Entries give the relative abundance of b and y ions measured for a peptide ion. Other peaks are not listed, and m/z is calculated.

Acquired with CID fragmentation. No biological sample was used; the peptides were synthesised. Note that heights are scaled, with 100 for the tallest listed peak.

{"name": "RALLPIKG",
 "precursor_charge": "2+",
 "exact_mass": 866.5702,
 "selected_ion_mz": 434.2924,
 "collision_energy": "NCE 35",
 "ions": [[204.134,16,"y2"],[276.187,4,"b5(2+)"],[341.230,2,"b3"],[396.776,2,"b7(2+)"],[414.271,6,"y4"],[454.314,21,"b4"],[551.366,2,"b5"],[664.450,100,"b6"]]}

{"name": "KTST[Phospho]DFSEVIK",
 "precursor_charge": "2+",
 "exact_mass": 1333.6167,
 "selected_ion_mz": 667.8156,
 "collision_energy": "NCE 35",
 "ions": [[230.150,10,"b2"],[260.197,29,"y2"],[288.174,4,"y5(2+)"],[307.115,5,"b5(2+)"],[317.182,4,"b3"],[359.265,29,"y3"],[361.708,3,"y6(2+)"],[380.649,8,"b6(2+)"],[419.221,2,"y7(2+)"],[424.165,11,"b7(2+)"],[488.308,43,"y4"],[498.196,19,"b4"],[509.728,5,"y8(2+)"],[538.221,16,"b9(2+)"],[553.244,27,"y9(2+)"],[575.340,43,"y5"],[594.763,29,"b10(2+)"],[603.768,87,"y10(2+)"],[613.223,94,"b5"],[722.408,97,"y6"],[760.291,15,"b6"],[837.435,100,"y7"],[847.323,22,"b7"],[976.366,45,"b8"],[1018.449,11,"y8"],[1075.434,55,"b9"],[1105.481,16,"y9"],[1188.518,52,"b10"],[1206.529,43,"y10"]]}

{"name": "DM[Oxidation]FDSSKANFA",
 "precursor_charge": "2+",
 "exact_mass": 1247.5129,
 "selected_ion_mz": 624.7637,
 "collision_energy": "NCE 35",
 "ions": [[237.123,18,"y2"],[263.070,27,"b2"],[275.653,3,"y5(2+)"],[351.166,5,"y3"],[362.685,1,"y7(2+)"],[410.138,12,"b3"],[414.166,3,"b7(2+)"],[420.198,2,"y8(2+)"],[422.203,5,"y4"],[449.684,2,"b8(2+)"],[493.733,6,"y9(2+)"],[506.706,9,"b9(2+)"],[525.165,17,"b4"],[550.298,9,"y5"],[567.250,26,"y10(2+)"],[580.240,100,"b10(2+)"],[612.197,18,"b5"],[637.330,10,"y6"],[699.229,10,"b6"],[724.362,20,"y7"],[827.324,11,"b7"],[839.389,19,"y8"],[898.361,10,"b8"],[986.458,35,"y9"],[1012.404,34,"b9"]]}

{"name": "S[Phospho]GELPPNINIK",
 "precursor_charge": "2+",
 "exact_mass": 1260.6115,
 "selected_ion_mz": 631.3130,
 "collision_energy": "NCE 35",
 "ions": [[225.027,7,"b2"],[354.070,55,"b3"],[374.240,4,"y3"],[398.240,2,"y7(2+)"],[454.782,5,"y8(2+)"],[467.154,20,"b4"],[487.324,1,"y4"],[519.303,1,"y9(2+)"],[564.207,1,"b5"],[601.367,3,"y5"],[698.420,3,"y6"],[795.472,100,"y7"],[888.386,2,"b8"],[908.556,23,"y8"],[1115.513,3,"b10"]]}

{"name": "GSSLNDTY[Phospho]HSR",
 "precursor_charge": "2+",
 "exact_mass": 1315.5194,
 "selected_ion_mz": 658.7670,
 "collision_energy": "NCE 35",
 "ions": [[232.093,3,"b3"],[262.151,12,"y2"],[345.177,4,"b4"],[372.147,3,"y5(2+)"],[399.210,28,"y3"],[429.661,6,"y6(2+)"],[459.220,7,"b5"],[486.682,31,"y7(2+)"],[528.195,9,"b9(2+)"],[543.224,57,"y8(2+)"],[571.711,5,"b10(2+)"],[574.247,14,"b6"],[586.740,100,"y9(2+)"],[630.256,12,"y10(2+)"],[642.240,48,"y4"],[675.294,1,"b7"],[743.287,57,"y5"],[858.314,52,"y6"],[918.324,7,"b8"],[972.357,70,"y7"],[1055.383,12,"b9"],[1085.441,11,"y8"],[1142.415,7,"b10"],[1172.473,2,"y9"]]}

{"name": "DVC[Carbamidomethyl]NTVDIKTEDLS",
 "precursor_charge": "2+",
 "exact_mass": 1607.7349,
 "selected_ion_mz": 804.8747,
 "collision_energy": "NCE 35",
 "ions": [[334.161,1,"y3"],[375.133,5,"b3"],[460.732,1,"y8(2+)"],[463.203,2,"y4"],[489.176,3,"b4"],[564.251,7,"y5"],[573.777,5,"b10(2+)"],[590.224,17,"b5"],[617.812,1,"y11(2+)"],[638.298,3,"b11(2+)"],[689.292,32,"b6"],[692.346,86,"y6"],[695.811,40,"b12(2+)"],[697.827,27,"y12(2+)"],[747.361,13,"y13(2+)"],[752.353,100,"b13(2+)"],[917.403,49,"b8"],[920.457,42,"y8"],[1019.526,18,"y9"],[1045.498,4,"b9"],[1120.573,6,"y10"],[1146.546,4,"b10"],[1234.616,6,"y11"],[1275.589,8,"b11"],[1390.615,9,"b12"],[1394.647,1,"y12"]]}